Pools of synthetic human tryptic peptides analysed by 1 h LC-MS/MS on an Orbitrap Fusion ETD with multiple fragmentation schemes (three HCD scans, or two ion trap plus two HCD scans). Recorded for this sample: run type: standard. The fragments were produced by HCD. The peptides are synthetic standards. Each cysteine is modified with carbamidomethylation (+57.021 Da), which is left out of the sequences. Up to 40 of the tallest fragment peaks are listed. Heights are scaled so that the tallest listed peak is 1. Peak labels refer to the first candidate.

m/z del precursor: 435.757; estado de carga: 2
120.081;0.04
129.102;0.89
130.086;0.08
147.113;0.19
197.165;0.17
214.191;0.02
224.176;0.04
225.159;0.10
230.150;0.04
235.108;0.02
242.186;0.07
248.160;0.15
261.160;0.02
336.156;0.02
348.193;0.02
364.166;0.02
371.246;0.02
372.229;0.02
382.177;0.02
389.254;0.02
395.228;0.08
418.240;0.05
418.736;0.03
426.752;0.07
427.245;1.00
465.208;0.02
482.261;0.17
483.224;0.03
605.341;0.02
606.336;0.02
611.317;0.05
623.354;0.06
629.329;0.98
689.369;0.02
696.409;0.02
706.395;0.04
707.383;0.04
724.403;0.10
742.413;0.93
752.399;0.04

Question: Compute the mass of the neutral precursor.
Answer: Multiplying (m/z − 1.00728) by 2 gives a neutral mass of 869.499 Da.

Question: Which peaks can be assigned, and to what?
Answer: y1 +K 147.11, y2 +T 248.16, y3 +F 395.23, y4 +S 482.26, y5 +F 629.33, y6 +L 742.41, b2 +KL 242.19, b3 +F 389.25, b5 +SF 623.35, b6 +T 724.40, y1-H2O 129.10, y1-NH3 130.09, y2-H2O 230.15, y5-H2O 611.32, b2-H2O 224.18, b2-NH3 225.16, b3-H2O 371.25, b3-NH3 372.23, b5-H2O 605.34, b6-H2O 706.40, a2 214.19, a6 696.41, prec-H2O++ 426.75, prec-NH3++ 427.25, internal FS 235.11, internal LF 261.16, internal SFT 336.16, internal LFS 348.19, internal FSF-H2O 364.17, internal FSF 382.18, internal FSFT 483.22, imm(F) 120.08

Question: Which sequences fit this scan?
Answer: KLFSFTK (0.99)